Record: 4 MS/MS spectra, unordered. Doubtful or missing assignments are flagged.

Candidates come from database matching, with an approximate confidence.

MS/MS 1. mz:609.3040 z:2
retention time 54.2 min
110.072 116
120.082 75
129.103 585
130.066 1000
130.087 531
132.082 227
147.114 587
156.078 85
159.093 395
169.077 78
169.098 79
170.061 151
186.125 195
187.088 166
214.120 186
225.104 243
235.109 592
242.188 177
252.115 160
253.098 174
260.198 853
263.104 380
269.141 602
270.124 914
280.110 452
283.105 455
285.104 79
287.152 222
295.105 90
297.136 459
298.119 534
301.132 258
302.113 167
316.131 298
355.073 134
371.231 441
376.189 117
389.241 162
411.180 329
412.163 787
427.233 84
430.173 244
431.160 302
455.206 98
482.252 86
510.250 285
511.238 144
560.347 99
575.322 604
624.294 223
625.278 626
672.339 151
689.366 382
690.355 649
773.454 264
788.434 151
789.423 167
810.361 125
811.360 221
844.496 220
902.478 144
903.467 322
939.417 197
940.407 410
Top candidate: Q(+0.98)WNVNWEIK (tentative, 50%) or QWNVNWEIK isolated at M+1 (doubtful, 30%) or QWNVN(+0.98)WEIK (doubtful, 15%) or QWN(+0.98)VNWEIK (doubtful, 10%)
Fragment matches (best match):
110.072 116 [unassigned]
120.082 75 [unassigned]
129.103 585 [y1-H2O]
130.066 1000 [unassigned]
130.087 531 [y1-NH3]
132.082 227 [unassigned]
147.114 587 [y1]
156.078 85 [unassigned]
159.093 395 [imm(W)]
169.077 78 [unassigned]
169.098 79 [unassigned]
170.061 151 [unassigned]
186.125 195 [unassigned]
187.088 166 [unassigned]
214.120 186 [unassigned]
225.104 243 [unassigned]
235.109 592 [unassigned]
242.188 177 [y2-H2O]
252.115 160 [unassigned]
253.098 174 [unassigned]
260.198 853 [y2]
263.104 380 [unassigned]
269.141 602 [unassigned]
270.124 914 [unassigned]
280.110 452 [unassigned]
283.105 455 [unassigned]
285.104 79 [unassigned]
287.152 222 [unassigned]
295.105 90 [unassigned]
297.136 459 [unassigned]
298.119 534 [b2-H2O]
301.132 258 [unassigned]
302.113 167 [unassigned]
316.131 298 [b2]
355.073 134 [unassigned]
371.231 441 [y3-H2O]
376.189 117 [unassigned]
389.241 162 [y3]
411.180 329 [unassigned]
412.163 787 [b3-H2O]
427.233 84 [unassigned]
430.173 244 [b3]
431.160 302 [unassigned]
455.206 98 [unassigned]
482.252 86 [unassigned]
510.250 285 [unassigned]
511.238 144 [b4-H2O]
560.347 99 [unassigned]
575.322 604 [y4]
624.294 223 [unassigned]
625.278 626 [b5-H2O]
672.339 151 [y5-NH3]
689.366 382 [y5]
690.355 649 [unassigned]
773.454 264 [unassigned]
788.434 151 [y6]
789.423 167 [unassigned]
810.361 125 [unassigned]
811.360 221 [b6-H2O]
844.496 220 [unassigned]
902.478 144 [y7]
903.467 322 [unassigned]
939.417 197 [unassigned]
940.407 410 [b7-H2O]

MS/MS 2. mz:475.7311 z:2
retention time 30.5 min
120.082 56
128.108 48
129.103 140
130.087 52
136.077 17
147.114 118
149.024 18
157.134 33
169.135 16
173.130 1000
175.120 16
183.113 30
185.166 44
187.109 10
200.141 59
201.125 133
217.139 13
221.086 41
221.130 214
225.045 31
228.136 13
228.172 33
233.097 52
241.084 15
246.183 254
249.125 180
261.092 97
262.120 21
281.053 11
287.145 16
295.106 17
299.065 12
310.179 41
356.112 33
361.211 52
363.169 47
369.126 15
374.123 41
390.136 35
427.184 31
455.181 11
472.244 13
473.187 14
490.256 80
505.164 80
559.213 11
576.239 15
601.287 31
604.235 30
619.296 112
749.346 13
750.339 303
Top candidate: SLMEQ(+0.98)DVK (confident, 99%)
Molecular formula: C39H67N9O16S
Backbone bonds with an ion: 6 of 7
Fragment matches:
120.082 56 [unassigned]
128.108 48 [unassigned]
129.103 140 [y1-H2O]
130.087 52 [y1-NH3]
136.077 17 [unassigned]
147.114 118 [y1]
149.024 18 [unassigned]
157.134 33 [unassigned]
169.135 16 [unassigned]
173.130 1000 [a2]
175.120 16 [unassigned]
183.113 30 [b2-H2O]
185.166 44 [unassigned]
187.109 10 [unassigned]
200.141 59 [unassigned]
201.125 133 [b2]
217.139 13 [unassigned]
221.086 41 [unassigned]
221.130 214 [unassigned]
225.045 31 [unassigned]
228.136 13 [unassigned]
228.172 33 [y2-H2O]
233.097 52 [int ME-CO]
241.084 15 [unassigned]
246.183 254 [y2]
249.125 180 [unassigned]
261.092 97 [int ME]
262.120 21 [unassigned]
281.053 11 [unassigned]
287.145 16 [unassigned]
295.106 17 [unassigned]
299.065 12 [unassigned]
310.179 41 [unassigned]
356.112 33 [int EQ(+0.98)D-H2O]
361.211 52 [y3]
363.169 47 [unassigned]
369.126 15 [unassigned]
374.123 41 [int EQ(+0.98)D]
390.136 35 [int MEQ(+0.98)]
427.184 31 [unassigned]
455.181 11 [unassigned]
472.244 13 [y4-H2O]
473.187 14 [unassigned]
490.256 80 [y4]
505.164 80 [int MEQ(+0.98)D]
559.213 11 [unassigned]
576.239 15 [unassigned]
601.287 31 [y5-H2O]
604.235 30 [unassigned]
619.296 112 [y5]
749.346 13 [unassigned]
750.339 303 [y6]

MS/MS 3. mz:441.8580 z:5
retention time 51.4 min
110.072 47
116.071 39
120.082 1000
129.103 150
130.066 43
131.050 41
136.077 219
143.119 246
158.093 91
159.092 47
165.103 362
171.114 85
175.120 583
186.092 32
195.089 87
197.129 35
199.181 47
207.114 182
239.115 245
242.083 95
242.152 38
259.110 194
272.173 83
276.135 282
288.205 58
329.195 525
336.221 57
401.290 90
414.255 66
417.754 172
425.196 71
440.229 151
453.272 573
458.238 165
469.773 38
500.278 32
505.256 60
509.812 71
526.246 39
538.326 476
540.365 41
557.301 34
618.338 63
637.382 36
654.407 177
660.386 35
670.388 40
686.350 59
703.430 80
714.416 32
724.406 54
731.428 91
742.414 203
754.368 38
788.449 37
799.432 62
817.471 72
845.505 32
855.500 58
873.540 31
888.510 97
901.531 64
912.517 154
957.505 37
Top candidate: FQGGKKEELIGIAYNRLIR (confident, 99%)
Molecular formula: C100H165N29O27
Backbone bonds with an ion: 9 of 18
Fragment matches:
110.072 47 [unassigned]
116.071 39 [unassigned]
120.082 1000 [imm(F)]
129.103 150 [unassigned]
130.066 43 [unassigned]
131.050 41 [unassigned]
136.077 219 [imm(Y)]
143.119 246 [int IG-CO]
158.093 91 [y1-NH3]
159.092 47 [unassigned]
165.103 362 [unassigned]
171.114 85 [int IG]
175.120 583 [y1]
186.092 32 [unassigned]
195.089 87 [unassigned]
197.129 35 [unassigned]
199.181 47 [unassigned]
207.114 182 [unassigned]
239.115 245 [unassigned]
242.083 95 [unassigned]
242.152 38 [int GIA]
259.110 194 [b2-NH3]
272.173 83 [unassigned]
276.135 282 [b2]
288.205 58 [y2]
329.195 525 [unassigned]
336.221 57 [y5^2]
401.290 90 [y3]
414.255 66 [unassigned]
417.754 172 [y6^2]
425.196 71 [unassigned]
440.229 151 [unassigned]
453.272 573 [y7^2]
458.238 165 [unassigned]
469.773 38 [unassigned]
500.278 32 [int KEEL]
505.256 60 [int AYNR]
509.812 71 [y8^2]
526.246 39 [unassigned]
538.326 476 [y9^2]
540.365 41 [y4-NH3]
557.301 34 [b10-NH3^2]
618.338 63 [unassigned]
637.382 36 [unassigned]
654.407 177 [y5-NH3]
660.386 35 [unassigned]
670.388 40 [unassigned]
686.350 59 [unassigned]
703.430 80 [unassigned]
714.416 32 [unassigned]
724.406 54 [unassigned]
731.428 91 [unassigned]
742.414 203 [unassigned]
754.368 38 [unassigned]
788.449 37 [unassigned]
799.432 62 [unassigned]
817.471 72 [y6-NH3]
845.505 32 [unassigned]
855.500 58 [unassigned]
873.540 31 [unassigned]
888.510 97 [y7-NH3]
901.531 64 [unassigned]
912.517 154 [unassigned]
957.505 37 [unassigned]

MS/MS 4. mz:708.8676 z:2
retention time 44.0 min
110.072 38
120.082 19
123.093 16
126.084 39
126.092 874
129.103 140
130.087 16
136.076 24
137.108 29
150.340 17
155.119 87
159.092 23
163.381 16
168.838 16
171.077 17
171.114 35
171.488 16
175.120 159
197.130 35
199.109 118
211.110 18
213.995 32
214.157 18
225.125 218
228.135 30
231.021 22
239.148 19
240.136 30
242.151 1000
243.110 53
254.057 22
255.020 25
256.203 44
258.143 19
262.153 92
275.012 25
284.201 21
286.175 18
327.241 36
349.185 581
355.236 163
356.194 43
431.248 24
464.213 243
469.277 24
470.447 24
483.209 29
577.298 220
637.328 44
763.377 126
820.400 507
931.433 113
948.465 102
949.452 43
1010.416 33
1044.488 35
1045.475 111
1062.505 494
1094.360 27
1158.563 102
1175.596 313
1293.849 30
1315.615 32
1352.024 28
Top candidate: (+42.01)-AKINQGWLDSSR (confident, 99%)
Molecular formula: C61H97N19O20
Backbone bonds with an ion: 10 of 11
Fragment matches:
110.072 38 [unassigned]
120.082 19 [unassigned]
123.093 16 [unassigned]
126.084 39 [unassigned]
126.092 874 [unassigned]
129.103 140 [unassigned]
130.087 16 [unassigned]
136.076 24 [unassigned]
137.108 29 [unassigned]
150.340 17 [unassigned]
155.119 87 [unassigned]
159.092 23 [imm(W)]
163.381 16 [unassigned]
168.838 16 [unassigned]
171.077 17 [unassigned]
171.114 35 [unassigned]
171.488 16 [unassigned]
175.120 159 [y1]
197.130 35 [unassigned]
199.109 118 [unassigned]
211.110 18 [unassigned]
213.995 32 [unassigned]
214.157 18 [a2]
225.125 218 [b2-NH3]
228.135 30 [int IN]
231.021 22 [unassigned]
239.148 19 [unassigned]
240.136 30 [unassigned]
242.151 1000 [b2]
243.110 53 [int NQ]
254.057 22 [unassigned]
255.020 25 [unassigned]
256.203 44 [unassigned]
258.143 19 [unassigned]
262.153 92 [y2]
275.012 25 [unassigned]
284.201 21 [unassigned]
286.175 18 [unassigned]
327.241 36 [a3]
349.185 581 [y3]
355.236 163 [b3]
356.194 43 [int INQ]
431.248 24 [unassigned]
464.213 243 [y4]
469.277 24 [b4]
470.447 24 [unassigned]
483.209 29 [unassigned]
577.298 220 [y5]
637.328 44 [b6-NH3]
763.377 126 [y6]
820.400 507 [y7]
931.433 113 [y8-NH3]
948.465 102 [y8]
949.452 43 [unassigned]
1010.416 33 [unassigned]
1044.488 35 [y9-H2O]
1045.475 111 [y9-NH3]
1062.505 494 [y9]
1094.360 27 [unassigned]
1158.563 102 [y10-NH3]
1175.596 313 [y10]
1293.849 30 [unassigned]
1315.615 32 [unassigned]
1352.024 28 [unassigned]

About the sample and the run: Derived from Homo sapiens. The proteins had been digested by trypsin. The method of fragmentation was HCD.